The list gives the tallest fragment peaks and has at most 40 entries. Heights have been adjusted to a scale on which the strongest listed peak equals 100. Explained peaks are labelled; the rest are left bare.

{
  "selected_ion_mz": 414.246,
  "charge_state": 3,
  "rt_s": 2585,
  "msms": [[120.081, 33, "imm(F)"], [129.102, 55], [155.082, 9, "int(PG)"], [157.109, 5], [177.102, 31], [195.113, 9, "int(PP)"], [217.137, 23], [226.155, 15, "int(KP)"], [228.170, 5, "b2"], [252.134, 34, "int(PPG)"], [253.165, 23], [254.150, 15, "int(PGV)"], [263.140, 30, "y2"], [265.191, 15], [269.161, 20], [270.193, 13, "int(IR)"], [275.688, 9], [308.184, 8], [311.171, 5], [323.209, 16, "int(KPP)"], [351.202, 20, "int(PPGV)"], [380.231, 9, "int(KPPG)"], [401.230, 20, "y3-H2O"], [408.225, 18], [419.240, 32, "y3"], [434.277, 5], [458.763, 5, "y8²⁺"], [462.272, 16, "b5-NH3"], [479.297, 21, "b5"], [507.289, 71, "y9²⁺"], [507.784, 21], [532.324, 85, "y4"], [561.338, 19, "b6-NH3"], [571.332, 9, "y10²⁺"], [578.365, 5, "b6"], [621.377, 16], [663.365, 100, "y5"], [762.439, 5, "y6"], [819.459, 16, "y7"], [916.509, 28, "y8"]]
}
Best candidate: VKPPGVMIRPF (confidence 99%)
Share of listed intensity explained: 71%
Cleavages seen: 9 of 10
Species: Homo sapiens
Neutral mass: 1239.716 Da
Residues whose order the peaks leave open: P10-F11

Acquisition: Sample organism: Homo sapiens. Peptide fragmentation: HCD.